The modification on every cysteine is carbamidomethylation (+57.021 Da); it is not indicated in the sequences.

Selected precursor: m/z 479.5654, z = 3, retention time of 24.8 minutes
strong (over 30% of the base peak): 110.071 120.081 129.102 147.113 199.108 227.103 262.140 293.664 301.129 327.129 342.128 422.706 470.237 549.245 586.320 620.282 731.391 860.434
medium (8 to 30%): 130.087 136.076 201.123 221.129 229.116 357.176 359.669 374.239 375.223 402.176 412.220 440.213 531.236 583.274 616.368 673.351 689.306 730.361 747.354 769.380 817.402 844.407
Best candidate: HYTFASGSPDNIK
Confidence: 0.99
Share of listed intensity explained: 54% | Observed mass: 1435.674 Da
Peaks accounted for:
110.07  imm(H)
120.08  imm(F)
129.10  y1-18
130.09  y1-17
136.08  imm(Y)
147.11  y1
293.66  y5^2
301.13  b2
327.13  int PDN
357.18  y7-17^2
374.24  y3
402.18  b3
440.21  int PDNI
531.24  b4-18
549.25  b4
586.32  y5
620.28  b5
673.35  y6
689.31  b6-18
817.40  y8

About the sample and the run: Experimental condition: run type: standard. The peptide ions were fragmented by HCD. The sample consists of synthetic peptides.